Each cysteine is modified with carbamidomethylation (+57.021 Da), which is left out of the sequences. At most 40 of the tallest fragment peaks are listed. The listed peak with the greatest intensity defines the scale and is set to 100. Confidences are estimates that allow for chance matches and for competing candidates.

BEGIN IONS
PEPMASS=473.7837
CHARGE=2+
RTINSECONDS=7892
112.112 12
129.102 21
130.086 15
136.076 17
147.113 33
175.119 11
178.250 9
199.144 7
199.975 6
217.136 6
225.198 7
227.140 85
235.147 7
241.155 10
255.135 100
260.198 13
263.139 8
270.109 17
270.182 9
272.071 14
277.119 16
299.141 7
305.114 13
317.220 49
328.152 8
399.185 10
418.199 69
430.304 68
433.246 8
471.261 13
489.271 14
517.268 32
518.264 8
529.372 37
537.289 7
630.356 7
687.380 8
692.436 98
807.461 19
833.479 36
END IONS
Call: [Delta:H(2)C(2)]-LDYVLGLK - 85%; else something else - 15%
PTMs: an acetaldehyde adduct on the N-terminus
Calculated mass: 945.5535 Da
Share of listed intensity explained: 78%
Bond coverage: 7 of 7
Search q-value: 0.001
Protein match: Small ribosomal subunit protein uS4 (rps-9, Q20228)
Protein positions: 93-100
Ion assignments: 112.112 is a1; 129.102 is y1-H2O; 130.086 is y1-NH3; 136.076 is Y immonium; 147.113 is y1; 227.140 is a2; 235.147 is int. YV-CO; 255.135 is b2; 260.198 is y2; 263.139 is int. YV; 270.182 is int. VLG; 317.220 is y3; 418.199 is b3; 430.304 is y4; 433.246 is int. YVLG; 489.271 is a4; 517.268 is b4; 529.372 is y5; 630.356 is b5; 687.380 is b6; 692.436 is y6; 807.461 is y7

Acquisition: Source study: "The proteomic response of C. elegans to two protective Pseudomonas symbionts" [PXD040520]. Sample species: Caenorhabditis elegans. Recorded for this sample: material: whole body; genotype: wild type; treatment: Escherichia coli OP50 (control); time: 12 h post L4 (young adult); medium: peptone-free medium plates. Protein cleavage by trypsin. Mass spectrometer: Orbitrap Fusion Lumos. Fragmentation method: HCD.